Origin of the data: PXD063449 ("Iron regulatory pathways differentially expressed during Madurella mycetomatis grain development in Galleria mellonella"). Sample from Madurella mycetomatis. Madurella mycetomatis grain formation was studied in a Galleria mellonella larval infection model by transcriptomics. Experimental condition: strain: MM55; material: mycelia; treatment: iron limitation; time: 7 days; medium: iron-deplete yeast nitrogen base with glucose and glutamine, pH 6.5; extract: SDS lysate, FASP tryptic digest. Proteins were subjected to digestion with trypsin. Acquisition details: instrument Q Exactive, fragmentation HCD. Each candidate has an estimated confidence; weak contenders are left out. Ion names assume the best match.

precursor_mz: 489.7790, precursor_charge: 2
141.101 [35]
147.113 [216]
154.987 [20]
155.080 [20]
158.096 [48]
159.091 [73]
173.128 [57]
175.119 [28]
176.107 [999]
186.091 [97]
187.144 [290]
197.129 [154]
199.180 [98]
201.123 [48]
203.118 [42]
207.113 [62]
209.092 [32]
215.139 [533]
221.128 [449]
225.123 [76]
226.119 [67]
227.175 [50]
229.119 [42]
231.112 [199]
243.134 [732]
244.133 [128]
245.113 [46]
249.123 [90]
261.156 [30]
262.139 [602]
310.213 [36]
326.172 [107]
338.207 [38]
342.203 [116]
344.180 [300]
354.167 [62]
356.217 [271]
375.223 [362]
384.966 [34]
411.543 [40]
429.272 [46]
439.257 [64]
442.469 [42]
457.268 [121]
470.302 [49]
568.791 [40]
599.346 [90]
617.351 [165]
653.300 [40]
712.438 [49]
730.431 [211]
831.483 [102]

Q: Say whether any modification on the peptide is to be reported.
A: None.

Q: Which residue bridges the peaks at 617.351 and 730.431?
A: The gap comes to 113.080. The residue that fits is leucine or isoleucine (L/I), residue mass 113.084.

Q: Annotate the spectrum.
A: 262.14 is y2, 221.13 is a2, 375.22 is y3, 344.18 is internal-TLE, 356.22 is internal-LEL, 147.11 is y1, 730.43 is y6, 231.11 is b2-H2O, 617.35 is y5, 457.27 is internal-TLEL, 342.20 is internal-LID, 326.17 is internal-TLE-H2O, 831.48 is y7, 599.35 is y5-H2O, 249.12 is b2, 470.30 is y4-H2O, 245.11 is y2-NH3, 338.21 is internal-LEL-H2O

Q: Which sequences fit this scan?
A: FTLELIDK (prob. 99%)

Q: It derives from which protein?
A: Aminopeptidase (MMYC01_201659, A0A175WFB6), residues 640 to 647.